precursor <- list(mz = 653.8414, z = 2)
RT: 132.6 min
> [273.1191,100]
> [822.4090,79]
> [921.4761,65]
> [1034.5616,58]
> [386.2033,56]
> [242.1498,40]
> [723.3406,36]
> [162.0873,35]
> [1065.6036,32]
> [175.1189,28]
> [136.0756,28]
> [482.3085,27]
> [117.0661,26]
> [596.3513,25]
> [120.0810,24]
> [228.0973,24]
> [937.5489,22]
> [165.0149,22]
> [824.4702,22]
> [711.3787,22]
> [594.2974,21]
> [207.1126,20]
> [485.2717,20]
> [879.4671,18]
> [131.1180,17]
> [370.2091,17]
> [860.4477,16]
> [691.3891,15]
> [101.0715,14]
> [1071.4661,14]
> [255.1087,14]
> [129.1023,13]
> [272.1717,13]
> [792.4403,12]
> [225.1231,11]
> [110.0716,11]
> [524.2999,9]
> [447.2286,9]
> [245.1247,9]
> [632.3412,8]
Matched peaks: 101.0715 imm. Q | 117.0661 a1+ | 120.0810 imm. F | 175.1189 y1+ | 242.1498 QL internal | 245.1247 a2+ | 255.1087 b2-H2O+ | 273.1191 b2+ | 386.2033 b3+ | 447.2286 y4+ | 485.2717 b4+ | 594.2974 y5+ | 723.3406 y6+ | 822.4090 y7+ | 860.4477 b7+ | 921.4761 y8+ | 1034.5616 y9+
Proposed sequence: (cam)-SQLVVEFSNAR - leaning, 70%

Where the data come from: The sample: organism: Synechococcus; treatment: uninfected. Digestion protease: trypsin. MS2 spectra: HCD, acquired on Q Exactive.